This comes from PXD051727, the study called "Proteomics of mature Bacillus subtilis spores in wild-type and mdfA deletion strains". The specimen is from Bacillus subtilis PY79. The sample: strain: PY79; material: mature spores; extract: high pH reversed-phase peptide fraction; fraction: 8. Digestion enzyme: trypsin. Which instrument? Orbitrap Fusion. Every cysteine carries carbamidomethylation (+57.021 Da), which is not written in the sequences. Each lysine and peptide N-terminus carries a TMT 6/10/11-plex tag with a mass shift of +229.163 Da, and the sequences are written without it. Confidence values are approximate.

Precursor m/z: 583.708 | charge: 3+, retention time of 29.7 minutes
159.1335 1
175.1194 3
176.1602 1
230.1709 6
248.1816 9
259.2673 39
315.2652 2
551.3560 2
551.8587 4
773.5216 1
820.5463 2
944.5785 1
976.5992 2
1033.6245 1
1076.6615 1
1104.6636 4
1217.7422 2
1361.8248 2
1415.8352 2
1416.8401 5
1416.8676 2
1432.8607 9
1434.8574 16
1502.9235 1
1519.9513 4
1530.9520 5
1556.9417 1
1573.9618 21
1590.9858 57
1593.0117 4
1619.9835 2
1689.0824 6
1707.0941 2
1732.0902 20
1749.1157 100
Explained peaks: 175.1194 is y(1) +R, 773.5216 is y(5), 976.5992 is b(5), 1033.6245 is b(6) +G, 1104.6636 is b(7) +A, 1217.7422 is b(8) +I, 1076.6615 is a(7), 1749.1157 is parent, 230.1709 is intact tag
ID: GKGFQGAIKR (90%)
Modified residues: only the fixed ones; Formula: C71[13C]12H140N19[15N]3O18; Intensity explained: 35%; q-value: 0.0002; From protein: Large ribosomal subunit protein uL3 (rplC, P42920); Location: 116-125; Precursor neutral mass: 1748.102 Da